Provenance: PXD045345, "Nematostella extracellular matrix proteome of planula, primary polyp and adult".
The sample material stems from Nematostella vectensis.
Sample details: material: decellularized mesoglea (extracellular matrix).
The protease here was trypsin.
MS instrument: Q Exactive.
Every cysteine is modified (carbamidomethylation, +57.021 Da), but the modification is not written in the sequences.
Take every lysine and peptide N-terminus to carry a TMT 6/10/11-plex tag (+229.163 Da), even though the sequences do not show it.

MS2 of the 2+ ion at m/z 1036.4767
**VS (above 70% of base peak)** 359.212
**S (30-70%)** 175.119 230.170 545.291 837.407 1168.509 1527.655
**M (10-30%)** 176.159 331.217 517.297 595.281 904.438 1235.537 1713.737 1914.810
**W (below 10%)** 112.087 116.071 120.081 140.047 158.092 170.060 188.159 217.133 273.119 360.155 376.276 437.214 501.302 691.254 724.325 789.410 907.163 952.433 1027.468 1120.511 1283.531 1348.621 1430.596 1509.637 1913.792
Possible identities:
- EWPFDSEDLESAFDR: 0.99
Modifications: only the fixed ones | Monoisotopic mass: 2070.9374 Da | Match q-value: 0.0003 | Taxon: Nematostella vectensis | Neutral mass: 2070.939 Da | Stretches of unproven order: S6-E7, S11-A12, F13-D14
Assigned peaks:
ion	m/z
R-NH3 immonium	112.087
F immonium	120.081
y1-NH3	158.092
y1	175.119
cleaved tag	230.170
y2-NH3	273.119
a1	331.217
b1	359.212
internal-PFD	360.155
y3	437.214
a2	517.297
b2	545.291
y5	595.281
internal-PFDSED	691.254
y6	724.325
b4	789.410
y7	837.407
b5	904.438
y8	952.433
prec-H2O++	1027.468
b7	1120.511
y10	1168.509
b8	1235.537
y11	1283.531
b9	1348.621
y12	1430.596
y13-H2O	1509.637
y13	1527.655
y14	1713.737